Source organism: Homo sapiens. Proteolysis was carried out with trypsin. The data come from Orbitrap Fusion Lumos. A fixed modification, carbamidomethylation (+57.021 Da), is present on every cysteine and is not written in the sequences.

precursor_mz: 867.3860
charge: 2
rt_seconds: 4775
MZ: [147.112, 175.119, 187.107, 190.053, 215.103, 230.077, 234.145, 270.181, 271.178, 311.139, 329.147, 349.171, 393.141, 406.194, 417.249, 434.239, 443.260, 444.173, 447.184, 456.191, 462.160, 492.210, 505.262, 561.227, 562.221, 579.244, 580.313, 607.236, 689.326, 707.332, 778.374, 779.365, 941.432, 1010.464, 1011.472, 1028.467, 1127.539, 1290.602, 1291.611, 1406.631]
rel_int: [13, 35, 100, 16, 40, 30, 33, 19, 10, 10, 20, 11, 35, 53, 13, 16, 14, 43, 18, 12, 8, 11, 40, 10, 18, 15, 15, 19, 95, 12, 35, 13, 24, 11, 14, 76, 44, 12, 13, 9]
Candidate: DVNDYVSYAW(+15.99)VGDSK (prob. 90%)
PTMs: oxidation on W10 | Elemental formula: C77H108N18O28 | Matched intensity: 76% | Source protein: Inositol polyphosphate 5-phosphatase K (INPP5K, Q9BT40) | Species: Homo sapiens | Neutral mass: 1732.757 Da
Annotation: a2 at 187.107, y6-H2O at 689.326, y9 at 1028.467, y4 at 406.194, y10 at 1127.539, b4 at 444.173, b2 at 215.103, y5 at 505.262, y7 at 778.374, int. NDY at 393.141, y2 at 234.145, int. ND at 230.077, y8 at 941.432, b3 at 329.147, b5 at 607.236, a5 at 579.244, y11 isotope at 1291.611, y1 at 147.112, y6 at 707.332, y11 at 1290.602, y3 at 349.171, y9-H2O at 1010.464, int. VNDY at 492.210